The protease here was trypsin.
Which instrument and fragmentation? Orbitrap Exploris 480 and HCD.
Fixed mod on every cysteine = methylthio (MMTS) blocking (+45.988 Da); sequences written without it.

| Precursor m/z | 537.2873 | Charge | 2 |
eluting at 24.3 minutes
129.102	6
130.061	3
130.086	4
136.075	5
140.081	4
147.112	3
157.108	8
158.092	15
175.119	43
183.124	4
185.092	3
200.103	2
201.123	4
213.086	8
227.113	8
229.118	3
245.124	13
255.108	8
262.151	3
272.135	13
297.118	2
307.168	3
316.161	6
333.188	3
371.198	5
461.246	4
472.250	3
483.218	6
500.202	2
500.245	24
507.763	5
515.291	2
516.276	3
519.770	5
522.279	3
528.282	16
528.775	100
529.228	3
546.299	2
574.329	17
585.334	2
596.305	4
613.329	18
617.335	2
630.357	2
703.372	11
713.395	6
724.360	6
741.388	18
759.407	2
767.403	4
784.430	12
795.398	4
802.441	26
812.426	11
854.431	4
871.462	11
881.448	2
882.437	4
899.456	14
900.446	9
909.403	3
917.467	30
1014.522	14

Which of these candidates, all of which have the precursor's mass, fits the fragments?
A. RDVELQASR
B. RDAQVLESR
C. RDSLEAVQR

Answer: A, RDVELQASR. Totals of matched b and y ions: 15 for A, 7 for B and 6 for C.

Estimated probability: 99%
Fragment annotation: parent-NH3++ 528.78; y1+ 175.12; y8+ 917.47; y7+ 802.44; b4+ 500.25; b6+ 741.39; b5+ 613.33; y5+ 574.33; parent-H2O++ 528.28; y1-NH3+ 158.09; b8+ 899.46; b2+ 272.14; y2-NH3+ 245.12; y7-H2O+ 784.43; y6+ 703.37; b7+ 812.43; a8+ 871.46; y8-NH3+ 900.45; y1-H2O+ 157.11; b2-NH3+ 255.11; b6-NH3+ 724.36; a6+ 713.40; y3-NH3+ 316.16; b4-NH3+ 483.22; b7-NH3+ 795.40; b5-NH3+ 596.31; y4+ 461.25; int. VE-CO 201.12; b8-NH3+ 882.44; b5++ 307.17; y2+ 262.15; y3+ 333.19; a4+ 472.25; int. VE 229.12; a5+ 585.33; int. QA 200.10; b8-H2O+ 881.45